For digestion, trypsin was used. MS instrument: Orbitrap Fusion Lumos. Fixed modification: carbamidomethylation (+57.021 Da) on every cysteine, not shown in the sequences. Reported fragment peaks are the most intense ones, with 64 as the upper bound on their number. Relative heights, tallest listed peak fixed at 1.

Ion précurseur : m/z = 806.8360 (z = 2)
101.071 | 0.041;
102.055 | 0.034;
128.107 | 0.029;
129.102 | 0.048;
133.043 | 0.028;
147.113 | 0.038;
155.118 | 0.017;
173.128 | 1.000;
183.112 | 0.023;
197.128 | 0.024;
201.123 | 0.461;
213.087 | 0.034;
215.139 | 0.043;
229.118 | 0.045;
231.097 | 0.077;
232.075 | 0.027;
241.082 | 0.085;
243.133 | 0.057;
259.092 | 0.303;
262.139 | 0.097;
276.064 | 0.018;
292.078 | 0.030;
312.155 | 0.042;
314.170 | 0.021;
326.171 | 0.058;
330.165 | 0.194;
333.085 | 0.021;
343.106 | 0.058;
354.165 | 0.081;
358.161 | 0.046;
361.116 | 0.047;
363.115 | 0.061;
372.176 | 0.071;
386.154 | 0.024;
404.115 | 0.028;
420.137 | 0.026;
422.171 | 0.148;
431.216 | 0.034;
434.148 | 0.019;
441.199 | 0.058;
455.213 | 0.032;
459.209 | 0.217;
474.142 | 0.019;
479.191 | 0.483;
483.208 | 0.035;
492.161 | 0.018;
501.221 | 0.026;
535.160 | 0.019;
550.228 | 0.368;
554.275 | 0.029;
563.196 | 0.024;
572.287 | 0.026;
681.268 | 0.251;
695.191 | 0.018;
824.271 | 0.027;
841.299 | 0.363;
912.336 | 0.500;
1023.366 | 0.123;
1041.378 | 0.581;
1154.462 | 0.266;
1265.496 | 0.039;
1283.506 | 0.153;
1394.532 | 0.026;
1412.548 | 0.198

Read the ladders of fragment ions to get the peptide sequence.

The precursor ion (m/z 806.8360, charge 2+) has a neutral mass of 1611.657 Da.

The y series is read from the C-terminus and starts from water plus a proton (19.018):
y1 147.113: +128.095 = K
y2 262.139: +115.026 = D
y3 422.171: +160.032 = C(+57.02)
y4 479.191: +57.020 = G
y5 550.228: +71.037 = A
y6 681.268: +131.040 = M
y7 841.299: +160.031 = C(+57.02)
y8 912.336: +71.037 = A
y9 1041.378: +129.042 = E
y10 1154.462: +113.084 = L/I
y11 1283.506: +129.044 = E
y12 1412.548: +129.042 = E
From the last y ion to the whole peptide (MH+): 200.12 = possibly L/I + S, or T + V

b series (read from the N-terminus; start 1.007, a proton):
b2 201.123: +200.116 = possibly L/I + S, or T + V
b3 330.165: +129.042 = E
b4 459.209: +129.044 = E
b5 572.287: +113.078 = L/I

From these steps alone: [gap 200.116]EELEACMAGCDK. L stands for leucine or isoleucine, which have the same mass.

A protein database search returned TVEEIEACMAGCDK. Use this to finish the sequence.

The gap of 200.116 is TV, calculated 200.116.
Calculated mass 1611.658 Da; observed 1611.657 Da.

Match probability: 99%
Peak identities: imm E at 102.06; y1-H2O+ at 129.10; imm C(cam) at 133.04; y1+ at 147.11; a2+ at 173.13; b2-H2O+ at 183.11; b2+ at 201.12; int. EI-CO at 215.14; int. VE at 229.12; int. EE-CO at 231.10; int. AC at 232.08; int. EE-H2O at 241.08; int. EI at 243.13; int. EE at 259.09; y2+ at 262.14; int. CD at 276.06; int. CM at 292.08; b3-H2O+ at 312.16; int. IEA at 314.17; b3+ at 330.17; int. GCD at 333.09; int. EAC-H2O at 343.11; int. EEI-H2O at 354.17; int. VEE at 358.16; int. EAC at 361.12; int. ACM at 363.12; int. EEI at 372.18; int. CMAG at 420.14; y3+ at 422.17; a4+ at 431.22; b4-H2O+ at 441.20; b4+ at 459.21; y4+ at 479.19; int. EACM at 492.16; int. EEIE at 501.22; y5+ at 550.23; b5+ at 572.29; y6+ at 681.27; y7-NH3+ at 824.27; y7+ at 841.30; y8+ at 912.34; y9-H2O+ at 1023.37; y9+ at 1041.38; y10+ at 1154.46; y11-H2O+ at 1265.50; y11+ at 1283.51; y12-H2O+ at 1394.53; y12+ at 1412.55